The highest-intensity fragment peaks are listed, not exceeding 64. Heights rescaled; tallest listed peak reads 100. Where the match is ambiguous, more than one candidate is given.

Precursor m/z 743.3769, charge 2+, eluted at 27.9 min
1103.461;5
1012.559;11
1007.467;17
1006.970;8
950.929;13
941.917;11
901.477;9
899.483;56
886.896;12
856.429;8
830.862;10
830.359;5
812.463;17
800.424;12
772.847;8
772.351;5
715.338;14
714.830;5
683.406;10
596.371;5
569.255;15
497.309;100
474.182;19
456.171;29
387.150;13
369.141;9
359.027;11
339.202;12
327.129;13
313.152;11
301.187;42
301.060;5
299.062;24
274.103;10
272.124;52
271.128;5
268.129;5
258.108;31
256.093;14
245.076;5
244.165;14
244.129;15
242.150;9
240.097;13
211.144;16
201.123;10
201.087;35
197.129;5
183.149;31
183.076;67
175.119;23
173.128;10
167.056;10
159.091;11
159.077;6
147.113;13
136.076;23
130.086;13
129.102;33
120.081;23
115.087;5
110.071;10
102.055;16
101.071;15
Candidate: [Acetyl]-SAADSISESVPVGPK
Confidence in the match: firm
Chemical formula: C63H104N16O25; Explained intensity: 59%; Bonds covered: 11 of 14; From protein: Ubiquitin carboxyl-terminal hydrolase 5 (USP5, P45974); Residues: 779-793; Protein's organism: Homo sapiens; Precursor neutral mass: 1484.739 Da
Assignments: 102.06 = a1; 129.10 = y1-H2O; 130.09 = y1-NH3; 147.11 = y1; 173.13 = int. SI-CO; 183.08 = b2-H2O; 197.13 = int. VP; 201.09 = b2; 201.12 = int. SI; 244.13 = a3; 244.17 = y2; 256.09 = int. ADS-H2O; 258.11 = int. AAD; 272.12 = b3; 274.10 = int. ADS; 301.19 = y3; 369.14 = b4-H2O; 387.15 = b4; 456.17 = b5-H2O; 474.18 = b5; 497.31 = y5; 569.26 = b6-H2O; 596.37 = y6; 683.41 = y7; 899.48 = y9; 1012.56 = y10

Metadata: The sample originates from Homo sapiens. Experimental condition: run type: fraction series; material: post-mortem brain tissue; clinical group: dementia; fraction: ERLIC fraction 14. Digestion protease: trypsin. Method used for fragmentation: HCD.